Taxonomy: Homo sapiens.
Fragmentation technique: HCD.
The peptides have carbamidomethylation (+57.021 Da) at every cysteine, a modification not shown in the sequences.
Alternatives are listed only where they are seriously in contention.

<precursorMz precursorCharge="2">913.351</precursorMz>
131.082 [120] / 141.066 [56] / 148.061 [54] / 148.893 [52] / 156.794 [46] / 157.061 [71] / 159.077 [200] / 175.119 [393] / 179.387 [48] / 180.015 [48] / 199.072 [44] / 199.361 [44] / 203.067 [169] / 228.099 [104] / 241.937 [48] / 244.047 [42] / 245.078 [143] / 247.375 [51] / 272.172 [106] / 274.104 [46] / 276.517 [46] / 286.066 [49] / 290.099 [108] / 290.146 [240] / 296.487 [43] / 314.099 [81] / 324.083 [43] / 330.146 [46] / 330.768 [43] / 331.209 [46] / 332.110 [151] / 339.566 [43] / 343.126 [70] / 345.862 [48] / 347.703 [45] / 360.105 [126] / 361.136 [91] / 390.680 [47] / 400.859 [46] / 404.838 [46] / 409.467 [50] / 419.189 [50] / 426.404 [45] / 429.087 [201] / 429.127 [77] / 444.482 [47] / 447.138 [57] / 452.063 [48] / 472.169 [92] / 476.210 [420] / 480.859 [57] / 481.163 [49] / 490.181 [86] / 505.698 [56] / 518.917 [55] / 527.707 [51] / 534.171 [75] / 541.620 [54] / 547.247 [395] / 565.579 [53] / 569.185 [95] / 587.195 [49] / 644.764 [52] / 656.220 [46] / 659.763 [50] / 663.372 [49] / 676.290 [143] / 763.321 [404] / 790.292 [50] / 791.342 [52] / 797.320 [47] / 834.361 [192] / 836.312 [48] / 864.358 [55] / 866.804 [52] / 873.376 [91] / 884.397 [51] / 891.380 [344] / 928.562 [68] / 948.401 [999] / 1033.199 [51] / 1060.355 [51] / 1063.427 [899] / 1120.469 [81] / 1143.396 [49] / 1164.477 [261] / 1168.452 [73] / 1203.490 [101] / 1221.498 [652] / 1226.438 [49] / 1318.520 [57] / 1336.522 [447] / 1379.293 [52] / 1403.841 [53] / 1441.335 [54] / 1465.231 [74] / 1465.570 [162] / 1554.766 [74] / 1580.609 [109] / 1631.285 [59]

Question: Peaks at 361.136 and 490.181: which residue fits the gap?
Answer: Spacing 129.045 -> glutamate (E), residue mass 129.043.

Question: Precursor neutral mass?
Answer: 1824.687 Da; that is (m/z − 1.00728) times 2.

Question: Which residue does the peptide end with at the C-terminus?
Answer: R, that is, arginine.

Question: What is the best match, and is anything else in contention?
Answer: ASSDEDGTN(deam)GGASEAGEDR
Match probability: 0.99
Alternative assignments: none

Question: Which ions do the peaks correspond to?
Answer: y10 948.401 | y11 1063.427 | y13 1221.498 | y14 1336.522 | y4 476.210 | y7 763.321 | y5 547.247 | y1 175.119 | y9 891.380 | y12 1164.477 | y2 290.146 | b2 159.077 | y8 834.361 | SD internal 203.067 | y15 1465.570 | SDE internal 332.110 | DE internal 245.078 | y6 676.290 | DED internal 360.105 | a2 131.082 | y16 1580.609 | SSD internal 290.099 | b3-H2O 228.099 | y13-H2O 1203.490 | b5-H2O 472.169 | y9-H2O 873.376 | b4 361.136 | b5 490.181 | SDE-H2O internal 314.099 | b4-H2O 343.126 | y14-H2O 1318.520 | SDED internal 447.138 | b2-H2O 141.066 | y3 419.189 | y14-H2O 2+ 659.763 | b6-H2O 587.195 | DGT internal 274.104

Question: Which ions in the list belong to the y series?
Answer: y1, y2, y3, y4, y5, y6, y7, y8, y9, y10, y11, y12, y13, y14, y15 and y16.

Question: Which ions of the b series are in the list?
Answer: b2, b4 and b5.

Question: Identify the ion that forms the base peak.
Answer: Assignment for m/z 948.401: y10, i.e. the last 10 residues (GGASEAGEDR), charge 1+.

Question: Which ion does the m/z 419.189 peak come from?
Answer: It is y3 at m/z 419.189: the last 3 residues (EDR), charge 1+.